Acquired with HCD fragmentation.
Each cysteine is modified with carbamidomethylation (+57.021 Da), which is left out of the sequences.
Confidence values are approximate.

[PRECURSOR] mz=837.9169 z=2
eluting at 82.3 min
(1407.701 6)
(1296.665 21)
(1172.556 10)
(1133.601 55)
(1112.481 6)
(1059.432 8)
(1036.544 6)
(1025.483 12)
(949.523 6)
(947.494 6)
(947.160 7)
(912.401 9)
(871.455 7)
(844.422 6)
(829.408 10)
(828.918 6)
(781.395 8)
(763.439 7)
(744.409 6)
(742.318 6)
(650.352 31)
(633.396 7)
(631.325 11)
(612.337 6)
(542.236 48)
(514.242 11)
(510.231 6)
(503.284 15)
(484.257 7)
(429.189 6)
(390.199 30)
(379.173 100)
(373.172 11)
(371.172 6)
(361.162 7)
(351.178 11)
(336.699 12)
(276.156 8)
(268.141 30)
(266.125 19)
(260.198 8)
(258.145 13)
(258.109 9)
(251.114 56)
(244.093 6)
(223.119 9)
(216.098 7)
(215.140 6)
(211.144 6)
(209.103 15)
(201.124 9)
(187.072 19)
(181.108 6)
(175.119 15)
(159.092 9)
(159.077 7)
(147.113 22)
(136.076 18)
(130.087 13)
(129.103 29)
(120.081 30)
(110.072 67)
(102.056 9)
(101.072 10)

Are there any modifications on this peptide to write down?
Yes, report acetylation on the N-terminus.

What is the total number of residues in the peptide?
13 amino acid residues.

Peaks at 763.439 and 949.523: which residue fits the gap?
gap=186.084; residue=tryptophan (W); residue mass=186.079

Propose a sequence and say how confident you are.
(+42.01)-AHQYPSWIFINEK (very strong, 99%)

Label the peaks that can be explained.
{"147.11": "y1", "276.16": "y2", "390.20": "y3", "503.28": "y4", "650.35": "y5", "763.44": "y6", "949.52": "y7", "1036.54": "y8", "1133.60": "y9", "1296.67": "y10", "781.40": "y12++", "251.11": "b2", "379.17": "b3", "542.24": "b4", "912.40": "b7", "1025.48": "b8", "1172.56": "b9", "129.10": "y1-H2O", "130.09": "y1-NH3", "258.15": "y2-H2O", "373.17": "y3-NH3", "1407.70": "y11-NH3", "361.16": "b3-H2O", "223.12": "a2", "351.18": "a3", "514.24": "a4", "828.92": "parent-H2O++", "829.41": "parent-NH3++", "216.10": "internal NE-CO", "244.09": "internal NE", "266.13": "internal HQ", "371.17": "internal PSW", "429.19": "internal HQY", "484.26": "internal PSWI", "631.33": "internal PSWIF", "744.41": "internal PSWIFI", "101.07": "Imm-Q", "102.06": "Imm-E", "110.07": "Imm-H", "120.08": "Imm-F", "136.08": "Imm-Y", "159.09": "Imm-W"}

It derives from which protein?
Ras association domain-containing protein 6 (RASSF6, Q6ZTQ3), residues 37 to 49.

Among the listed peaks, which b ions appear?
b2, b3, b4, b7, b8 and b9.

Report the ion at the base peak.
m/z 379.173 is identified as b3, representing the first 3 residues (AHQ), charge 1+.